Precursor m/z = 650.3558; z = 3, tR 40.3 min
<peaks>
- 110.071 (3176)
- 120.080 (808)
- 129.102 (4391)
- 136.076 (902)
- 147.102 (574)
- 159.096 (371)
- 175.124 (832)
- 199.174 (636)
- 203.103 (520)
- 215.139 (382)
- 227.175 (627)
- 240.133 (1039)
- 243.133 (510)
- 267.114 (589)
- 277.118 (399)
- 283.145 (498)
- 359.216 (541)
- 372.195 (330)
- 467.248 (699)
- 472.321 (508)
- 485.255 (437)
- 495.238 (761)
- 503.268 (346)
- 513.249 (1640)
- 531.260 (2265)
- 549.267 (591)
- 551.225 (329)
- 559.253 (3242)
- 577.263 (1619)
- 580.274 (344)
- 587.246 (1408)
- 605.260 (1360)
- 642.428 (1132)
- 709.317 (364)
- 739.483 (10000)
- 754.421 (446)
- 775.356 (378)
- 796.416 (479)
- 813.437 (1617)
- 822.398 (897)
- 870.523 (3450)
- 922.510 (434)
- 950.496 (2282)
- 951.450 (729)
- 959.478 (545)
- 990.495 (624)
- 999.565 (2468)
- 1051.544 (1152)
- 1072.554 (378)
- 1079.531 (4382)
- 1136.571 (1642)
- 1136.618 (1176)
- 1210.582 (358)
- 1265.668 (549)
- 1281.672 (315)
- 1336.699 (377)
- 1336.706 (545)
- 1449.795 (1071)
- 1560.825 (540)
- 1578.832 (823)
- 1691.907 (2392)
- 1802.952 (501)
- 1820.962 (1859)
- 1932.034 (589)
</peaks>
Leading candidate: KEIELAEHEMPGLIAIR 99%
Share of listed intensity explained: 56%
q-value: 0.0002
Fragment matches: y4 at 472.321, y6 at 642.428, y7 at 739.483, y8 at 870.523, y9 at 999.565, y10 at 1136.618, y11 at 1265.668, y12 at 1336.706, y13 at 1449.795, y14 at 1578.832, y15 at 1691.907, y16 at 1820.962, b7 at 813.437, b8 at 950.496, b9 at 1079.531, b10 at 1210.582, y14-H2O at 1560.825, y16-H2O at 1802.952, b2-H2O at 240.133, b7-NH3 at 796.416, a9 at 1051.544, EI-CO internal at 215.139, LI internal at 227.175, EI internal at 243.133, imm H at 110.071

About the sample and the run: Peptides were generated by digestion with trypsin.